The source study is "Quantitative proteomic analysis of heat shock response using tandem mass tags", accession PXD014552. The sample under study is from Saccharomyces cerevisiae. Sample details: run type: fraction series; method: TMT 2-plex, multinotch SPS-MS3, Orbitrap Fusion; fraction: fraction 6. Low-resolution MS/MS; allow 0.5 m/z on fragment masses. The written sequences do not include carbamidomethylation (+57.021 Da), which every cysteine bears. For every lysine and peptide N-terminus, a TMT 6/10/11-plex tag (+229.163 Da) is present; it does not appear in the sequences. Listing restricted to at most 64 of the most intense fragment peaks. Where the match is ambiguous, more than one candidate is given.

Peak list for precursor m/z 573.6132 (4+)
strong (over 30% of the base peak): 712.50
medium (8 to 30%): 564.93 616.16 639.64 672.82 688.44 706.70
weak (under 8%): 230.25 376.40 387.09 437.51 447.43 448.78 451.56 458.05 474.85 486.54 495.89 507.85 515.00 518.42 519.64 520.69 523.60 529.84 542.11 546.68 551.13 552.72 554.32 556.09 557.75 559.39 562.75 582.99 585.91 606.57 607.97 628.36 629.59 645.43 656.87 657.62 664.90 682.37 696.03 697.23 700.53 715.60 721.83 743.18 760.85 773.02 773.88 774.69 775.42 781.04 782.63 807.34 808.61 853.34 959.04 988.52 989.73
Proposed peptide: KGQELKLTCVAK (99%)
Modified residues: only the fixed ones
Chemical formula: C91[13C]16H187N21[15N]4O26S
Theoretical neutral mass: 2290.4218 Da
Error: +0.8 ppm
Share of listed intensity explained: 22%
Backbone bonds with an ion: 8 of 11
Organism: Saccharomyces cerevisiae
Measured neutral mass: 2290.424 Da
Residues whose order the peaks leave open: G2-Q3, K6-T8
Explained peaks: 376.40 -> y1+ | 447.43 -> y2+ | 546.68 -> y3+ | 616.16 -> b10+++ | 639.64 -> y7++ | 688.44 -> y4-H2O+ | 696.03 -> y8++ | 706.70 -> y4+ | 760.85 -> y9++ | 853.34 -> y11++